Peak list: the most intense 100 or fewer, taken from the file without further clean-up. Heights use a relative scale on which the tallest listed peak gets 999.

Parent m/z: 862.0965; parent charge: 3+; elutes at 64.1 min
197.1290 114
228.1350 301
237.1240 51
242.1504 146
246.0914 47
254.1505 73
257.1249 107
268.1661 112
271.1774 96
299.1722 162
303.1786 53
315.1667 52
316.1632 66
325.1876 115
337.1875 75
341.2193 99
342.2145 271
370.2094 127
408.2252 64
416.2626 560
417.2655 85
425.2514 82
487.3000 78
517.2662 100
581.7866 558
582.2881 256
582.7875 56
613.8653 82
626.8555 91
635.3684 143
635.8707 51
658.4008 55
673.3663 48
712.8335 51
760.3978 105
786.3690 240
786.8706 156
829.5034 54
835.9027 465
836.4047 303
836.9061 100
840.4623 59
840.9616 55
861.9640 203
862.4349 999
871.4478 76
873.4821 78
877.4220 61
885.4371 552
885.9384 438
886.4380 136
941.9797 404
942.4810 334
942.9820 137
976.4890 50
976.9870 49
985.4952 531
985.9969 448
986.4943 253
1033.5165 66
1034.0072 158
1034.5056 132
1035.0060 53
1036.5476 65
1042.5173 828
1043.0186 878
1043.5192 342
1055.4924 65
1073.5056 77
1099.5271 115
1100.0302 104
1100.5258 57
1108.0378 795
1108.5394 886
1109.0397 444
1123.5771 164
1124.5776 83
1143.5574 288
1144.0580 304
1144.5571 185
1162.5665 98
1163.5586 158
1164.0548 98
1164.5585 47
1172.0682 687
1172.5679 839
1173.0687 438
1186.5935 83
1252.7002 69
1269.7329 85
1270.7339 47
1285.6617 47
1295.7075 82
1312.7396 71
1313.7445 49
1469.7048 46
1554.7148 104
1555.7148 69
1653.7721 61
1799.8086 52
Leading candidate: AGLGAMNSLVVFFDERTNMDQIR, 99%
Modifications: none | Formula: C111H178N32O35S2 | Theoretical neutral mass: 2583.2574 Da | Precursor mass error: +4.0 ppm | Share of listed intensity explained: 79% | Bonds covered: 14 of 22 | Protein: Uncharacterized protein (NITINOP_2473, A0A0S4KTS7) | Precursor neutral mass: 2583.268 Da
Fragment assignments: 228.14 is internal GLG; 242.15 is b3; 246.09 is internal MN; 271.18 is y2-NH3; 299.17 is b4; 315.17 is internal NSL; 342.21 is a5; 370.21 is b5; 416.26 is y3; 417.27 is y3 isotope; 517.27 is y8++; 581.79 is y9++; 582.29 is y9++ isotope; 582.79 is y9++ 2nd isotope; 712.83 is y11++; 786.37 is y12++; 786.87 is y12++ isotope; 835.90 is y13++; 836.40 is y13++ isotope; 836.91 is y13++ 2nd isotope; 877.42 is y7; 885.44 is y14++; 885.94 is y14++ isotope; 886.44 is y14++ 2nd isotope; 941.98 is y15++; 942.48 is y15++ isotope; 942.98 is y15++ 2nd isotope; 976.49 is y16-H2O++; 976.99 is y16-H2O++ isotope; 985.50 is y16++; 986.00 is y16++ isotope; 986.49 is y16++ 2nd isotope; 1033.52 is y8; 1034.01 is y17-NH3++; 1034.51 is y17-NH3++ isotope; 1035.01 is y17-NH3++ 2nd isotope; 1042.52 is y17++; 1043.02 is y17++ isotope; 1043.52 is y17++ 2nd isotope; 1099.53 is y18-NH3++; 1100.03 is y18-NH3++ isotope; 1100.53 is y18-NH3++ 2nd isotope; 1108.04 is y18++; 1108.54 is y18++ isotope; 1109.04 is y18++ 2nd isotope; 1143.56 is y19++; 1144.06 is y19++ isotope; 1144.56 is y19++ 2nd isotope; 1162.57 is y9; 1163.56 is y20-NH3++; 1164.05 is y20-NH3++ isotope; 1164.56 is y20-NH3++ 2nd isotope; 1172.07 is y20++; 1172.57 is y20++ isotope; 1173.07 is y20++ 2nd isotope; 1554.71 is y12-NH3; 1555.71 is y12-NH3 isotope; 1653.77 is y13-NH3

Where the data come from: Source organism: Candidatus Nitrospira inopinata. The peptides result from digestion with trypsin. Which instrument and fragmentation? Q Exactive HF and HCD.